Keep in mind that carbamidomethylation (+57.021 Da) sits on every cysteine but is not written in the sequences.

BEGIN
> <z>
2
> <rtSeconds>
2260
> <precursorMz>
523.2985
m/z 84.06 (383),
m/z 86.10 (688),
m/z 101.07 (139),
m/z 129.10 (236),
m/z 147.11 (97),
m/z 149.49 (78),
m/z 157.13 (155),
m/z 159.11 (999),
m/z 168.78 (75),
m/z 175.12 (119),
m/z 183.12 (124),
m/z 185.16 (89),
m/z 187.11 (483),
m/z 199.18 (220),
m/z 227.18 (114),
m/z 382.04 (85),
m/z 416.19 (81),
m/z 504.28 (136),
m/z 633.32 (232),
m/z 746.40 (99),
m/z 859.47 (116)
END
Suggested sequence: SVLIENTAAK
Certainty: confident, 99%
Chemical formula: C45H80N12O16; Monoisotopic mass: 1044.5815 Da; Precursor error: +0.9 ppm; Share of listed intensity explained: 63%; Bond coverage: 5 of 9; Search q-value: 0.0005; Protein match: Glucan 1,6-alpha-glucosidase (dexB, Q54796); Observed mass: 1044.582 Da; Residues the ladder does not order: S1-V2, N6-A9
Peak labels:
86.10 → immonium L/I
129.10 → y1-H2O
147.11 → y1
159.11 → a2
187.11 → b2
504.28 → y5
633.32 → y6
746.40 → y7

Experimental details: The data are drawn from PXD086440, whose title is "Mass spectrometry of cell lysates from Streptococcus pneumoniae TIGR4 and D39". Species listed for the study: Streptococcus pneumoniae TIGR4 and Streptococcus pneumoniae D39. Protein digestion was performed with trypsin. Measurements were performed with Q Exactive HF as the instrument.